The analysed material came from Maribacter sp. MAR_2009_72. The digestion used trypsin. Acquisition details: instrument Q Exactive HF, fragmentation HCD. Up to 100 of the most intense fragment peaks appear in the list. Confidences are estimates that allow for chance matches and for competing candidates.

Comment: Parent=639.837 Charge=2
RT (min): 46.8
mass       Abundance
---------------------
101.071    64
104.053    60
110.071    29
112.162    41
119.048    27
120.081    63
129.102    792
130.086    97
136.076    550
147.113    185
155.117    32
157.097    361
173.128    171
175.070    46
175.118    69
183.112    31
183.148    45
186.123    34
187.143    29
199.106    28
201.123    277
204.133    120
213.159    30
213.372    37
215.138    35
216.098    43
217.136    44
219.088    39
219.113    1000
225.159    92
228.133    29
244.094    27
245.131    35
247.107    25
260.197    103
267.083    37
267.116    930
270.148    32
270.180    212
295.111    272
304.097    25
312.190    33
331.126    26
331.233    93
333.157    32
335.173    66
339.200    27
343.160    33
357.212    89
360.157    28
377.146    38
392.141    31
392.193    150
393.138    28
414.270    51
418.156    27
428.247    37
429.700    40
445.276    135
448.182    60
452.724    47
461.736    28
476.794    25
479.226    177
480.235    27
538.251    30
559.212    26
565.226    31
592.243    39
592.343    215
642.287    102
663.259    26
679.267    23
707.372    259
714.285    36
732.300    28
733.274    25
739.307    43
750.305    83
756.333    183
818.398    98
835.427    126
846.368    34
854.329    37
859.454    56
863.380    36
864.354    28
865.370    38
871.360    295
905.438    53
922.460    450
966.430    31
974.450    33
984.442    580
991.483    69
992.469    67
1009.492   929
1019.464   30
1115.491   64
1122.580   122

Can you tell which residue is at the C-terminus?
Lysine, symbol K.

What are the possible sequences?
- GVISSQDFNALK, probability 0.99

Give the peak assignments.
imm Q: 101.071
imm F: 120.081
a2: 129.102
y1-NH3: 130.086
y1: 147.113
b2: 157.097
y2: 260.197
b3: 270.180
internal SQD: 331.126
y3: 331.233
internal FNA: 333.157
b4-H2O: 339.200
b4: 357.212
internal DFN: 377.146
internal SSQD: 418.156
y4-NH3: 428.247
y4: 445.276
internal DFNA: 448.182
y8-H2O(2+): 452.724
y8(2+): 461.736
y5: 592.343
y6: 707.372
y7-NH3: 818.398
y7: 835.427
y8-NH3: 905.438
y8: 922.460
y9-H2O: 991.483
y9-NH3: 992.469
y9: 1009.492
y10: 1122.580
Probable co-eluting peptide: YMLDNYSGMGK/2 at m/z 639.78, with y2 204.133, b2 295.111, y3 335.173, y4 392.193, y5 479.226, y6 642.287, y7 756.333, y8 871.360, y9 984.442, y10 1115.491